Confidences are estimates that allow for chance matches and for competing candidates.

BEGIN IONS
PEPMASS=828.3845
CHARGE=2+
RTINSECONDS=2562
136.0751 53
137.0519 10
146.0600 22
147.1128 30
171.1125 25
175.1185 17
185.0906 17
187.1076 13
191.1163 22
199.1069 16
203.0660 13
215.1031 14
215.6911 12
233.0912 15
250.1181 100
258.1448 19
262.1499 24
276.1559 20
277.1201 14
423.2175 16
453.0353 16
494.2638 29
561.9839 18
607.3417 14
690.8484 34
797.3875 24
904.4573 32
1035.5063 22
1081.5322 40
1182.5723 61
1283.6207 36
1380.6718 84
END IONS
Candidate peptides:
1. VDSDGFMNSLNSIEK (probable, 90%)
Formula: C69H110N18O27S; Calculated monoisotopic mass: 1654.7509 Da; Intensity explained: 24%; Bond coverage: 6 of 14; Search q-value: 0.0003; Precursor neutral mass: 1654.754 Da; Order not shown by the fragments: V1-D2, S3-G5, N8-I13
Fragment annotation:
- 147.11: y(1)
- 276.16: y(2)
- 904.46: y(8)
- 1035.51: y(9)
- 1182.57: y(10)
- 215.10: b(2)
- 258.14: y(2)-H2O
- 187.11: a(2)

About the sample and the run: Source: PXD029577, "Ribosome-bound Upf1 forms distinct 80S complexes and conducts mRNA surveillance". In terms of species, the sample is from Saccharomyces cerevisiae. The study asks when and how the nonsense-mediated mRNA decay factors Upf1, Upf2 and Upf3 associate with ribosomes in yeast. FLAG-tagged wild-type and mutant Upf proteins were immunopurified with their bound ribosomes, and the input and immunopurified ribosome fractions were analysed by mass spectrometry. Biological triplicates of each strain were measured in technical triplicate. Sample details: method: Orbitrap Fusion Lumos, C-terminal FLAG tag dataset. The sample was digested using trypsin.